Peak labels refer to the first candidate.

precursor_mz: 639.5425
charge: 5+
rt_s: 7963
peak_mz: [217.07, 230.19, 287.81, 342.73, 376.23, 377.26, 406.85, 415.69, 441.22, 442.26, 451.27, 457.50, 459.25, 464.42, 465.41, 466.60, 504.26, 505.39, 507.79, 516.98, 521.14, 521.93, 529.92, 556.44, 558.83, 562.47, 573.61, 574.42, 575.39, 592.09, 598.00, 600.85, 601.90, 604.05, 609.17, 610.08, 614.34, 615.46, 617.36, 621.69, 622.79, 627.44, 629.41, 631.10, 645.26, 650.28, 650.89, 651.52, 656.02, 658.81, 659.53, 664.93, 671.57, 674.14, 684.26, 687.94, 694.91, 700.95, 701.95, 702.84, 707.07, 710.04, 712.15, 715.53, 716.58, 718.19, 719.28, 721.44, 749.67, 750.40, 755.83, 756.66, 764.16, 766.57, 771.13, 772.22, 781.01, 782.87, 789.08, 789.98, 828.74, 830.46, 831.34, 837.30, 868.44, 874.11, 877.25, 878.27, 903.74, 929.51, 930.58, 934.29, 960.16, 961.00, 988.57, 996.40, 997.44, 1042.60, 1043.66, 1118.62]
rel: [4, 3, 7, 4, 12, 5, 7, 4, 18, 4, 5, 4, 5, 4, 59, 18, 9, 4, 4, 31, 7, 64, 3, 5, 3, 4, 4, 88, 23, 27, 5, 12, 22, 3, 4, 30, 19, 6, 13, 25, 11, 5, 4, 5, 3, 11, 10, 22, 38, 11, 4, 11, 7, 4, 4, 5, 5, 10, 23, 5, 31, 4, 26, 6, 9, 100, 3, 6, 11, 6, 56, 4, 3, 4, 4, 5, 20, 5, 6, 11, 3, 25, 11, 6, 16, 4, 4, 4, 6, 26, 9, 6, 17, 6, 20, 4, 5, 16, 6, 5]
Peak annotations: 376.23 = y1, 574.42 = y3, 516.98 = y5^2, 610.08 = y6^2, 621.69 = y12^3, 664.93 = y13^3, 718.19 = y14^3, 755.83 = y15^3, 614.34 = b4, 715.53 = b5, 830.46 = b6, 929.51 = b7, 465.41 = b7^2, 1042.60 = b8, 521.93 = b8^2, 701.95 = b11^2, 960.16 = b15^2, 988.57 = b16^2, 575.39 = y3+i, 615.46 = b4+i, 831.34 = b6+i, 930.58 = b7+i, 1043.66 = b8+i
Top hit: [TMT6plex]-DLGVTDVLC[Carbamidomethyl]EAC[Carbamidomethyl]DQLGWTK[TMT6plex]PTK[TMT6plex] (confidence 99%)
Intensity explained: 53% | Backbone bonds with an ion: 13 of 21 | Source protein: Probable ATP-dependent RNA helicase DDX47 (DDX47, Q9H0S4) | Position in protein: 28-49 | Neutral mass: 3192.676 Da

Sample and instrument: Organism(s): Homo sapiens. Recorded for this sample: fraction: 18. The peptides result from digestion with trypsin. Fragment spectra were generated by CID and measured on Orbitrap Fusion Lumos. MS2 resolution: low (0.5 m/z tolerance).